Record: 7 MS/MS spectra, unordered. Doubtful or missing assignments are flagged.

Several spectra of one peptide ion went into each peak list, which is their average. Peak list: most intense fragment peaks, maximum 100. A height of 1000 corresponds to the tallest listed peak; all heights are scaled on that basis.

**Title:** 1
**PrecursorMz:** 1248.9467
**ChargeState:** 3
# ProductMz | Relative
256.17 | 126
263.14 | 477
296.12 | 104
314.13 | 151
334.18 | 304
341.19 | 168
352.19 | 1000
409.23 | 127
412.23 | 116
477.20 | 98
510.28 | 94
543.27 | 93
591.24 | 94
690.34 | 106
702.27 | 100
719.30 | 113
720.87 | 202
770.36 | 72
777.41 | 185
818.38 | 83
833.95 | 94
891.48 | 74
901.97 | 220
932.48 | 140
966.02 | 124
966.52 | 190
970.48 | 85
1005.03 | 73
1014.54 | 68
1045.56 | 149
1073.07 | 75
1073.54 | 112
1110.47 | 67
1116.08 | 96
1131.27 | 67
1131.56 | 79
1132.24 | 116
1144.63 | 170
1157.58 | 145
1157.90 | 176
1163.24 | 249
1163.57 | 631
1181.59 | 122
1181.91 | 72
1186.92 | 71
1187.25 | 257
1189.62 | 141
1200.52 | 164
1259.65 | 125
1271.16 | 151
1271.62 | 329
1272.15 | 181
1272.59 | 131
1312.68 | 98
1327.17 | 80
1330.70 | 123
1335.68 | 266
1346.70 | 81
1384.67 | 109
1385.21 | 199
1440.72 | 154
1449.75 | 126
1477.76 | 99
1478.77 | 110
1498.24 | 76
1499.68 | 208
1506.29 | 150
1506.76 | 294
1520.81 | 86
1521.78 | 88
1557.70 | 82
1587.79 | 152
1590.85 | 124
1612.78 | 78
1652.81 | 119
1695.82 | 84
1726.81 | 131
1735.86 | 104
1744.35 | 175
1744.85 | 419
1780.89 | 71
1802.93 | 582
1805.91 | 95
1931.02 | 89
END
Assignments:
* 256.17 = b3
* 296.12 = int. PSE-H2O
* 314.13 = int. PSE
* 341.19 = y3
* 412.23 = y4
* 477.20 = int. PSEY
* 543.27 = y5
* 690.34 = y6
* 901.97 = y16++
* 932.48 = y8
* 966.02 = y17++
* 966.52 = y17++ 13C
* 1045.56 = y9
* 1116.08 = y20++
* 1144.63 = y10
* 1189.62 = y21++
* 1259.65 = y11
* 1271.16 = y22++
* 1312.68 = y12-H2O
* 1327.17 = y23-NH3++
* 1330.70 = y12
* 1335.68 = y23++
* 1385.21 = y24++
* 1440.72 = y25-H2O++
* 1449.75 = y25++
* 1477.76 = y13
* 1478.77 = y13 13C
* 1498.24 = y26-H2O++
* 1590.85 = y14
* 1802.93 = y16
* 1931.02 = y17
Peptide call: LAAPSEYN(deam)Q(deam)VEYFSNVKPDLFADVINKFMAHGK - weak or LAAPSEYN(deam)QVEYFSN(deam)VKPDLFADVINKFMAHGK - weak

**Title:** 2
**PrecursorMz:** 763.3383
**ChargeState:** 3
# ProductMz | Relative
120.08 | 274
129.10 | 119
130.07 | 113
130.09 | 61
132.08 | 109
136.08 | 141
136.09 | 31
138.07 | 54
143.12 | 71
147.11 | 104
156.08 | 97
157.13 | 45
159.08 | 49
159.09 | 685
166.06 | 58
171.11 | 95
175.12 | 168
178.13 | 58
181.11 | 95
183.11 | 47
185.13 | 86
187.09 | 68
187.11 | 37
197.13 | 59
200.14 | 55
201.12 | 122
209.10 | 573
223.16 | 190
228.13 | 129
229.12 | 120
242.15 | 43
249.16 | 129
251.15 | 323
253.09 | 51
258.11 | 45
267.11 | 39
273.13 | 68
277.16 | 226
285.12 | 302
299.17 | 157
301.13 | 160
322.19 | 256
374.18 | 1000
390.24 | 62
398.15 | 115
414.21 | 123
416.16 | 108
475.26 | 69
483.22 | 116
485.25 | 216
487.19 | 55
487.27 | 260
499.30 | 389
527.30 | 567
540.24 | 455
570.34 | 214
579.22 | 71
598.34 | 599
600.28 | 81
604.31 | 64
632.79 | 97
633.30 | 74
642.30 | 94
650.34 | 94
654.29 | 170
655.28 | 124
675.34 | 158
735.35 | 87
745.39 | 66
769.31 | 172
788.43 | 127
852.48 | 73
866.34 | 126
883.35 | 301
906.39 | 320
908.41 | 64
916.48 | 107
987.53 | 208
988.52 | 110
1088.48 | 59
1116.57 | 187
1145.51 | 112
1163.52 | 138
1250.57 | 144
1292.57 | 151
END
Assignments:
* 120.08 = imm. F
* 136.08 = imm. Y
* 143.12 = a2
* 159.09 = imm. W
* 171.11 = b2
* 267.11 = y2-H2O
* 285.12 = y2
* 416.16 = int. YHD
* 483.22 = y4
* 540.24 = y5
* 655.28 = y6
* 735.35 = b6
* 769.31 = y7
* 866.34 = y8-NH3
* 883.35 = y8
* 1088.48 = b9
* 1145.51 = b10
* 1292.57 = b11
Peptide call: LGWSQYHDTGFINNN(deam)GPTHE - strong or LGWSQYHDTGFINN(deam)NGPTHE - very weak
Formula: C101H138N28O34; Calculated monoisotopic mass: 2286.9930 Da

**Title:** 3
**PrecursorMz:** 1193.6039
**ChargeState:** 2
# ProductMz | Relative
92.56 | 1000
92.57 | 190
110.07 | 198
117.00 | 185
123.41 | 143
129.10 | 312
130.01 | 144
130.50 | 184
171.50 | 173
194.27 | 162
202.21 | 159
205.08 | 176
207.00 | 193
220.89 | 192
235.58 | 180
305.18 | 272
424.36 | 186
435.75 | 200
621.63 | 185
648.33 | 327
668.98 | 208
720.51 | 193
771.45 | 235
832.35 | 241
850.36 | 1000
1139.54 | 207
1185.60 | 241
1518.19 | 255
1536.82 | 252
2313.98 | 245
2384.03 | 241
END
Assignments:
* 110.07 = imm. H
* 129.10 = y1-H2O
* 305.18 = y3
* 648.33 = b11++
* 771.45 = b6
* 832.35 = y8-H2O
* 850.36 = y8
Peptide call: KIRFPEHC(cam)GIGIKPCSEEGTK - weak

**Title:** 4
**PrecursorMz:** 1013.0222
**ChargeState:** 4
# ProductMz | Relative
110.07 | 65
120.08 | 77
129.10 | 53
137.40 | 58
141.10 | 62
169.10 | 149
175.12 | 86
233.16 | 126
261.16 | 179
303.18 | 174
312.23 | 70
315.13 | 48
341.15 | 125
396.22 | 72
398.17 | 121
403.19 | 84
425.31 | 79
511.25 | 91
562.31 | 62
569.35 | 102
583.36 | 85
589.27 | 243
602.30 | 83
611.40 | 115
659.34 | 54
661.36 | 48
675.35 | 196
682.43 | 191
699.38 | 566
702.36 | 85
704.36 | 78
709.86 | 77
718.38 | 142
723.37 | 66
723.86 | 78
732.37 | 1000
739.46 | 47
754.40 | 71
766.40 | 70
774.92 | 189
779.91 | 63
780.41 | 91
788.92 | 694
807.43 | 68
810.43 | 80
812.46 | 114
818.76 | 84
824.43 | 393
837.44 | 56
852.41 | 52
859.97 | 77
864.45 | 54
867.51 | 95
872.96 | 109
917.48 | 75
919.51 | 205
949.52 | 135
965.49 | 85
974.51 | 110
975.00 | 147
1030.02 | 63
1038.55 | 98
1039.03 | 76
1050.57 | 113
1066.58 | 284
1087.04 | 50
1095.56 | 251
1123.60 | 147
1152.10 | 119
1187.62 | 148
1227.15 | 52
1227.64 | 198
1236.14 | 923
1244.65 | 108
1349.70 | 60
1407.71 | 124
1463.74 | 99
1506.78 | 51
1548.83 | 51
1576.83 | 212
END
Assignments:
* 110.07 = imm. H
* 120.08 = imm. F
* 141.10 = int. PA-CO
* 169.10 = int. PA
* 175.12 = y1
* 233.16 = a2
* 261.16 = b2
* 303.18 = y2
* 312.23 = int. VLV
* 341.15 = int. PEN
* 396.22 = int. NLPA
* 398.17 = int. GPEN
* 562.31 = b10++
* 675.35 = b12++
* 699.38 = y6
* 704.36 = y12++
* 723.37 = b13-H2O++
* 723.86 = b13-NH3++
* 732.37 = b13++
* 779.91 = b14-H2O++
* 780.41 = b14-H2O++ 13C
* 788.92 = b14++
* 810.43 = y14++
* 812.46 = y7
* 837.44 = b15++
* 859.97 = y15++
* 864.45 = b16-NH3++
* 872.96 = b16++
* 917.48 = y16++
* 919.51 = b8
* 949.52 = y8
* 975.00 = y17++
* 1030.02 = y18-H2O++
* 1039.03 = y18++
* 1050.57 = y9
* 1066.58 = b9
* 1123.60 = b10
* 1187.62 = y10
* 1244.65 = y11
* 1349.70 = b12
* 1407.71 = y12
* 1463.74 = b13
* 1506.78 = y13
* 1548.83 = a14
* 1576.83 = b14
Peptide call: LFLTHGHLFGPENLPALN(deam)QN(deam)DVLVYGHTHLPVAEQR - very strong
Formula: C185H278N50O53; Calculated monoisotopic mass: 4048.0595 Da

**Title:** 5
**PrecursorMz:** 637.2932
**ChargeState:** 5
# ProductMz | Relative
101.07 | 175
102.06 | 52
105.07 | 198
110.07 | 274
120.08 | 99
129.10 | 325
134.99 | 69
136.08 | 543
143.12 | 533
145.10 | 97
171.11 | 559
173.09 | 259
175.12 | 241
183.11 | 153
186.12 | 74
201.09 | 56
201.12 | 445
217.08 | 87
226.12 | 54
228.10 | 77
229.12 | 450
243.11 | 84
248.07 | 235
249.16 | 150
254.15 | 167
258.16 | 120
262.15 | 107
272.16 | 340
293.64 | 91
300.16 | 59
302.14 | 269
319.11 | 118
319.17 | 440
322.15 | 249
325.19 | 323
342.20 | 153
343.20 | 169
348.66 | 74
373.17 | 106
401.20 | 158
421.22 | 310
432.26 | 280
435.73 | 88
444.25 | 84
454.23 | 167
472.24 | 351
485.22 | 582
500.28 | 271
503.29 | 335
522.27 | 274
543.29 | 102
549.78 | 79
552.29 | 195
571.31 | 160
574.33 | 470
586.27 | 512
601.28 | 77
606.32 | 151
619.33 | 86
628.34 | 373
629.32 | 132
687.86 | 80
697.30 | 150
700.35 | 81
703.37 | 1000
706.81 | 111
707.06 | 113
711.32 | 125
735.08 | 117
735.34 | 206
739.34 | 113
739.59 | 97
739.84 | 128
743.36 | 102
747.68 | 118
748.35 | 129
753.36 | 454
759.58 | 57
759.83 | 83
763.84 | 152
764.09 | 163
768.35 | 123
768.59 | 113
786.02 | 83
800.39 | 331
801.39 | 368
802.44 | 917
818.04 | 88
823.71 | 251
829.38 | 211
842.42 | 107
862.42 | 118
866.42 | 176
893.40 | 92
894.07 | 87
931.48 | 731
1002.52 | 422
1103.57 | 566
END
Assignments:
* 101.07 = imm. Q
* 102.06 = imm. E
* 110.07 = imm. H
* 120.08 = imm. F
* 136.08 = imm. Y
* 175.12 = y1
* 201.12 = a2
* 229.12 = b2
* 243.11 = y3++
* 258.16 = y2-CH4SO
* 293.64 = y4++
* 322.15 = y2
* 342.20 = b3
* 343.20 = int. KVD
* 348.66 = y5-H2O++
* 421.22 = y3-CH4SO
* 485.22 = y3
* 522.27 = y4-CH4SO
* 586.27 = y4
* 606.32 = b11++
* 687.86 = b12++
* 697.30 = y5-NH3
* 823.71 = b22+++
* 862.42 = b15++
* 893.40 = y23+++
Peptide call: LDLYGKVDGLHYFSDNKSEDGDQTYM(ox)R - strong
Formula: C138H204N36O49S; Calculated monoisotopic mass: 3181.4299 Da

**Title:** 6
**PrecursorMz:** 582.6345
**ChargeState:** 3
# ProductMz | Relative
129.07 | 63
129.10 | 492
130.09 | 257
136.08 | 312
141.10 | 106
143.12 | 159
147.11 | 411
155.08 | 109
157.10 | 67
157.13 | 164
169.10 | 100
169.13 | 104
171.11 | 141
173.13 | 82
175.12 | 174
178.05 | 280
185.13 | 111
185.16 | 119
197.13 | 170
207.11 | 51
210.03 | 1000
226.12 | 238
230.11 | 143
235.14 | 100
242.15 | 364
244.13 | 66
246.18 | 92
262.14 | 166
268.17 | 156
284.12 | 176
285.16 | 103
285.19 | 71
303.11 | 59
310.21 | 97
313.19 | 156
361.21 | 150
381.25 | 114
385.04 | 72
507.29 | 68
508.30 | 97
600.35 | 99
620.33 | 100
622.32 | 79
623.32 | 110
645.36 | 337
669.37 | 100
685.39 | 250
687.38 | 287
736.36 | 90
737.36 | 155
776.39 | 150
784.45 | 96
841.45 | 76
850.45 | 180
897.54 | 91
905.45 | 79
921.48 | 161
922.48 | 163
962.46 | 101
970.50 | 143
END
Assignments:
* 129.10 = y1-H2O
* 130.09 = y1-NH3
* 147.11 = y1
* 169.10 = b3-NH3++
* 244.13 = y2-H2O
* 262.14 = y2
* 284.12 = int. PGQ(deam)
* 285.16 = int. GNI
* 303.11 = int. MGN
* 361.21 = y3
* 600.35 = b5
* 645.36 = y6
* 669.37 = b6-H2O
* 687.38 = b6
* 776.39 = y7
* 841.45 = b8
* 905.45 = y8
* 962.46 = y9
* 970.50 = b9
Peptide call: KPQFVSPGQ(deam)MGNIVDK - strong or KPQFVSPGQMGN(deam)IVDK - very weak
Formula: C77H124N20O24S; Calculated monoisotopic mass: 1744.8818 Da

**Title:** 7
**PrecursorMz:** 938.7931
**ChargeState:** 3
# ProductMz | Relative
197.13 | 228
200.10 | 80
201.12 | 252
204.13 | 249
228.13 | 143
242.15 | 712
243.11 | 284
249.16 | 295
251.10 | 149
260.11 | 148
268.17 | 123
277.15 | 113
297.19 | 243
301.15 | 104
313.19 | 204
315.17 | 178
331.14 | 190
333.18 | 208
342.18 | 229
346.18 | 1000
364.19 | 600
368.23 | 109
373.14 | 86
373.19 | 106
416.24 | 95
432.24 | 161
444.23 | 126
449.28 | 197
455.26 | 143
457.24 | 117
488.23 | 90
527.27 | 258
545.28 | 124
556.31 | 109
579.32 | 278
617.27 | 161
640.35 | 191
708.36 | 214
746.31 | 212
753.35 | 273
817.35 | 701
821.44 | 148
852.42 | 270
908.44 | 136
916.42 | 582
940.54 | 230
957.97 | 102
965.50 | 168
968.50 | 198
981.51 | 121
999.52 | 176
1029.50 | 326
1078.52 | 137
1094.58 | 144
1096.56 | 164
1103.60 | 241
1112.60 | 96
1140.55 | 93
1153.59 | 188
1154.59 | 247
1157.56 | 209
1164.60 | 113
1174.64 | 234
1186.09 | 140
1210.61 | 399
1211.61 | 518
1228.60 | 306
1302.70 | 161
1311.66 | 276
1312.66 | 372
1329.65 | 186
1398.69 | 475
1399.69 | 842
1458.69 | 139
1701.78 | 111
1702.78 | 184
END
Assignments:
* 242.15 = b3
* 260.11 = int. GAM
* 301.15 = int. TAQ
* 313.19 = int. AQL
* 331.14 = int. GAMA
* 373.14 = int. DQE
* 373.19 = b4
* 416.24 = a5
* 444.23 = b5
* 488.23 = y4
* 527.27 = b6-H2O
* 545.28 = b6
* 617.27 = y5
* 640.35 = b7-H2O
* 746.31 = y6
* 753.35 = y7-CH4SO
* 817.35 = y7
* 852.42 = y8-CH4SO
* 916.42 = y8
* 965.50 = y9-CH4SO
* 1029.50 = y9
* 1096.56 = b11-NH3
* 1140.55 = y10-NH3
* 1157.56 = y10
* 1164.60 = y11-CH4SO
* 1186.09 = y21++
* 1210.61 = b12-H2O
* 1211.61 = b12-NH3
* 1329.65 = y12
* 1458.69 = y13
* 1701.78 = y15
* 1702.78 = y15 13C
Peptide call: LGAMATIN(deam)QVIDQETAQLVAEEM(ox)GHK - strong or LGAMATINQVIDQ(deam)ETAQLVAEEM(ox)GHK - very weak
Formula: C118H196N32O43S2; Calculated monoisotopic mass: 2813.3575 Da

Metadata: Organism: Escherichia coli. The peptide ions were fragmented by HCD.